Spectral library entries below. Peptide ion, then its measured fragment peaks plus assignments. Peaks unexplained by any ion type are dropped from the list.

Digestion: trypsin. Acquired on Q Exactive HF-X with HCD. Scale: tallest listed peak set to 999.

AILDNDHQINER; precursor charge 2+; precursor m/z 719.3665
[
157.136;984 [a2]
175.121;382 [y1]
185.131;756 [b2]
229.120;66 [LD internal]
298.217;108 [b3]
304.165;87 [y2]
398.711;170 [y6 2+]
418.209;318 [y3]
504.730;66 [y8-NH3 2+]
513.250;342 [y8 2+]
531.296;303 [y4]
562.243;55 [y9-NH3 2+]
570.762;402 [y9 2+]
618.299;83 [y10-H2O 2+]
618.797;172 [y10-NH3 2+]
627.305;999 [y10 2+]
642.326;80 [y5-NH3]
659.356;379 [y5]
675.332;61 [y11-NH3 2+]
683.849;129 [y11 2+]
710.361;183 [precursor-H2O 2+]
710.858;431 [precursor-NH3 2+]
779.384;102 [y6-NH3]
796.416;477 [y6]
907.439;120 [b8]
911.441;160 [y7]
1025.487;232 [y8]
1140.519;376 [y9]
1253.604;293 [y10]
]
Reliability: confident

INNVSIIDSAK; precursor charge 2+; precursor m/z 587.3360
[
129.104;105 [y1-H2O]
130.088;32 [y1-NH3]
147.115;125 [y1]
186.126;92 [NV-CO internal]
199.183;237 [II-CO internal]
200.141;78 [a2]
201.126;32 [y2-NH3]
211.110;143 [b2-NH3]
214.121;51 [NV internal]
218.153;40 [y2]
227.178;182 [II internal]
228.137;520 [b2]
229.096;147 [NN internal]
305.186;177 [y3]
325.155;98 [b3-NH3]
328.165;71 [NNV internal]
342.181;376 [b3]
413.257;98 [a4]
420.214;165 [y4]
429.240;28 [SIID internal]
441.251;50 [b4]
511.262;26 [b5-NH3]
533.299;221 [y5]
646.382;179 [y6]
715.409;32 [y7-H2O]
733.418;999 [y7]
832.488;257 [y8]
929.510;52 [y9-NH3]
946.527;526 [y9]
1043.550;67 [y10-NH3]
1060.577;209 [y10]
]
Reliability: confident

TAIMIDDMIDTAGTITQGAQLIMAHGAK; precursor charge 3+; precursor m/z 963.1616
[
104.055;73 [immonium M]
145.099;210 [a2]
173.094;594 [b2]
217.140;240 [IM-CO internal]
245.135;219 [IM internal]
268.169;46 [b3-H2O]
275.175;136 [y3]
286.180;999 [b3]
344.149;65 [IDD internal]
360.164;81 [MID internal]
362.107;96 [DDM internal]
389.227;89 [a4]
399.212;127 [b4-H2O]
412.235;187 [y4]
417.222;419 [b4]
475.191;169 [MIDD internal]
483.274;157 [y5]
502.314;50 [a5]
530.307;87 [b5]
614.316;255 [y6]
654.353;50 [y13-H2O 2+]
663.362;52 [y13 2+]
727.401;151 [y7]
760.362;49 [b7]
798.940;79 [y16 2+]
840.487;106 [y8]
884.984;86 [y18 2+]
891.402;54 [b8]
942.498;178 [y19 2+]
968.548;94 [y9]
999.039;108 [y20 2+]
1039.580;69 [y10]
1064.561;62 [y21 2+]
1096.607;315 [y11]
1122.078;83 [y22 2+]
1170.590;48 [y23-H2O 2+]
1179.597;225 [y23 2+]
1224.670;110 [y12]
1236.138;148 [y24 2+]
1307.699;60 [y13-H2O]
1325.715;344 [y13]
1438.801;105 [y14]
1539.841;51 [y15]
1596.874;162 [y16]
1667.900;62 [y17]
]
Reliability: confident

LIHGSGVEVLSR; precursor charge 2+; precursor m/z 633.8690
[
110.073;284 [immonium H]
173.131;54 [LS-CO internal]
175.122;63 [y1]
195.090;112 [HG internal]
199.182;117 [a2]
201.125;48 [LS internal]
229.121;36 [VE internal]
251.152;29 [IH internal]
346.229;46 [b3-H2O]
364.239;196 [b3]
421.258;33 [b4]
474.309;35 [y4]
511.778;134 [y10-H2O 2+]
520.784;999 [y10 2+]
577.329;56 [y11 2+]
603.352;43 [y5]
759.449;69 [y7]
846.478;119 [y8]
903.500;457 [y9]
1040.560;119 [y10]
]
Reliability: confident

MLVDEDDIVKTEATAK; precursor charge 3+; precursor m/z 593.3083
[
102.057;93 [immonium E]
104.055;272 [immonium M]
129.104;250 [y1-H2O]
130.088;93 [y1-NH3]
147.115;164 [y1]
187.111;48 [y4-NH3 2+]
201.126;86 [y2-NH3]
215.106;70 [VD internal]
217.140;999 [a2]
229.120;56 [DI internal]
245.080;56 [DE internal]
245.135;313 [b2]
390.241;48 [y4]
475.136;82 [DEDD internal]
538.309;46 [y10 2+]
595.824;60 [y11 2+]
620.334;112 [y6]
660.341;406 [y12 2+]
717.861;328 [y13 2+]
748.430;154 [y7]
758.387;54 [y14-H2O 2+]
767.395;482 [y14 2+]
823.938;98 [y15 2+]
847.499;168 [y8]
]
Reliability: confident